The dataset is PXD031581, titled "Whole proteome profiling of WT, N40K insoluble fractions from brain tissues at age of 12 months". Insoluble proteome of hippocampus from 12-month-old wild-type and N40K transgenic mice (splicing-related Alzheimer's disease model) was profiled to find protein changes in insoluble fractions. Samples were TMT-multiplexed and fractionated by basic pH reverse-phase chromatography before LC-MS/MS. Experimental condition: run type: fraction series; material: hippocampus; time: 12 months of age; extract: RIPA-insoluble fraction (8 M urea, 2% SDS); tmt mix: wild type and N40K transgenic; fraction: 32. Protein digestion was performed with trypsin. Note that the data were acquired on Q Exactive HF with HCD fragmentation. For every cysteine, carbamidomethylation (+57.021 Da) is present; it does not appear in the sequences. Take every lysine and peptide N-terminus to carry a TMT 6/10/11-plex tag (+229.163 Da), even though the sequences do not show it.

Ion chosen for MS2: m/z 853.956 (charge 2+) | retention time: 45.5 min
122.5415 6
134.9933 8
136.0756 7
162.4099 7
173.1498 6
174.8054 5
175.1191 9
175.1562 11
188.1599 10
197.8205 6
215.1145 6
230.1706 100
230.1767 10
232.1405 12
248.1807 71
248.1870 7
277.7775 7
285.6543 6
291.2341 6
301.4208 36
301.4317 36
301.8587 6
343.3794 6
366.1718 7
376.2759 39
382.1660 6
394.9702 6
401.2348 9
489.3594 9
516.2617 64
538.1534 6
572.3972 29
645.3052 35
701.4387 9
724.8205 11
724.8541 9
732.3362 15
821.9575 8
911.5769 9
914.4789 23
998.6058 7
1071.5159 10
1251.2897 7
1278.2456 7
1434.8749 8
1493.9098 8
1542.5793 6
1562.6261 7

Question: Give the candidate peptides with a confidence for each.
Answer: GNDESPIEM[+15.9949]IK
Confidence: 0.99

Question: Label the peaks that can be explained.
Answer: 376.2759: y1; 489.3594: y2; 401.2348: b2; 516.2617: b3; 645.3052: b4; 732.3362: b5; 1071.5159: b8; 572.3972: y3-CH4SO; 701.4387: y4-CH4SO; 911.5769: y6-CH4SO; 998.6058: y7-CH4SO; 821.9575: precursor-CH4SO++; 230.1706: cleaved tag

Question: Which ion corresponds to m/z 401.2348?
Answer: The signal at m/z 401.2348 is annotated b2: the first 2 residues (GN), charge 1+.

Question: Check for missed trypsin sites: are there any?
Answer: No missed cleavages.

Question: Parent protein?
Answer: WD repeat-containing protein 11 (Wdr11, Q8K1X1), residues 564 to 574.